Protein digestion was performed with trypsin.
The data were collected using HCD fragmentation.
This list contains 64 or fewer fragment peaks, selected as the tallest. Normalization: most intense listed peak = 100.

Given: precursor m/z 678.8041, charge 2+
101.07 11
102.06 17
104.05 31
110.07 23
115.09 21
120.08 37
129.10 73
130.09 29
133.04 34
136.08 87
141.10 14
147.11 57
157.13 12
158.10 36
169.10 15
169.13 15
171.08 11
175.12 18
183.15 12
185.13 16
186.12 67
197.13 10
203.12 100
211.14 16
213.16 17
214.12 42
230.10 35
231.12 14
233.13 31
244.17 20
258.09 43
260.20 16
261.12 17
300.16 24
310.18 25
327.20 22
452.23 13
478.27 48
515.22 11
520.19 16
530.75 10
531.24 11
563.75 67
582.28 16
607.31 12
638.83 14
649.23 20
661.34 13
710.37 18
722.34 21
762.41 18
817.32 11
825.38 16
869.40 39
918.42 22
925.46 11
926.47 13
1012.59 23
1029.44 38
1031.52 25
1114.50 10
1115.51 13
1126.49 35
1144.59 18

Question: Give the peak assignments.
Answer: 203.12 [a2] | 136.08 [imm(Y)] | 129.10 [y1-H2O] | 563.75 [y9^2] | 147.11 [y1] | 478.27 [y4] | 869.40 [y7] | 1029.44 [y8] | 120.08 [imm(F)] | 1126.49 [y9] | 133.04 [imm(C(cam))] | 104.05 [imm(M)] | 130.09 [y1-NH3] | 310.18 [y2] | 722.34 [y6] | 649.23 [int PC[Carbamidomethyl]FDE] | 102.06 [imm(E)] | 520.19 [int PC[Carbamidomethyl]FD] | 231.12 [b2] | 607.31 [y5] | 515.22 [y8^2]

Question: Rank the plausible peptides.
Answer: MVPC[Carbamidomethyl]FDEPAYK [high]

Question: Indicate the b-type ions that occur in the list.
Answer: b2.

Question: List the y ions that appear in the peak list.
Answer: y1, y2, y4, y5, y6, y7, y8 and y9.

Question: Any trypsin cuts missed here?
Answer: None present.

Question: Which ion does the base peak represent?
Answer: m/z: 203.12 | Ion: a2 | Description: the first 2 residues (MV), charge 1+, minus CO